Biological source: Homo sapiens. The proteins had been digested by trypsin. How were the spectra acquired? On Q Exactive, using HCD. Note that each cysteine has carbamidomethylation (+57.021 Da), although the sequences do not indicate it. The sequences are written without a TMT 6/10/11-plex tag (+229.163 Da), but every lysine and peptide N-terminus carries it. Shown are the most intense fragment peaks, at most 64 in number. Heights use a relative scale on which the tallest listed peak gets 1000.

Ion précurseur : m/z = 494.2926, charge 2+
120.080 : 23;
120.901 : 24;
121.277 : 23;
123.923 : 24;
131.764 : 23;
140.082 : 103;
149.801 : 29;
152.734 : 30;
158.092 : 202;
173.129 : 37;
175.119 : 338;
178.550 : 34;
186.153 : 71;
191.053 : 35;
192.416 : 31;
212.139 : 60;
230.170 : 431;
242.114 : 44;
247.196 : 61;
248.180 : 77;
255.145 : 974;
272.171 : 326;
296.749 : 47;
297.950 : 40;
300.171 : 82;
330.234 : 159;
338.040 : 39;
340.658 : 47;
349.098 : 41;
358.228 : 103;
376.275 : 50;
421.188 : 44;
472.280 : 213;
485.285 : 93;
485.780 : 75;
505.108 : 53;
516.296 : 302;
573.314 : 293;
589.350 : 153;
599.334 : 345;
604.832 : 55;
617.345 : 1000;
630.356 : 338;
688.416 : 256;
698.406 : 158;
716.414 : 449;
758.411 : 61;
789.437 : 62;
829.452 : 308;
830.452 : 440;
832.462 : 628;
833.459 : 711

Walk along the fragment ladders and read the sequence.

The precursor appears at m/z 494.2926 with charge 2+; its neutral mass is 986.571 Da.

y series read C-terminus first; origin at water plus a proton (19.018):
y1 175.119: +156.101 = R
y2 272.171: +97.052 = P
y? 630.356: +358.185 = residues left unassigned
Going from the last y ion to the whole peptide (MH+): 357.22 = Q with the terminal +229.16

The b ladder begins at 1.007 (a proton) and is read from the N-terminus:
b1 358.228: +357.221 = Q with the terminal +229.16
b3 516.296: +158.068 = possibly A + S, or G + T
b4 617.345: +101.049 = T
b5 716.414: +99.069 = V
Whole peptide (MH+, less water) minus the last b ion: 253.15 = possibly P + R

Sequence with mass gaps: Q<gap 158.068>TVPR.

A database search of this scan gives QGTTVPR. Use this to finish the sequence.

158.068 = GT (calculated 158.069)
Total: 986.571 Da calculated, 986.571 Da from the precursor.

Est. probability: 95%
Peak assignments: y1 175.119 | y2 272.171 | y6 630.356 | b1 358.228 | b3 516.296 | b4 617.345 | b5 716.414 | y1-NH3 158.092 | y2-NH3 255.145 | b4-H2O 599.334 | b5-H2O 698.406 | a1 330.234 | a4 589.350 | a5 688.416 | precursor-H2O++ 485.285 | precursor-NH3++ 485.780 | cleaved tag 230.170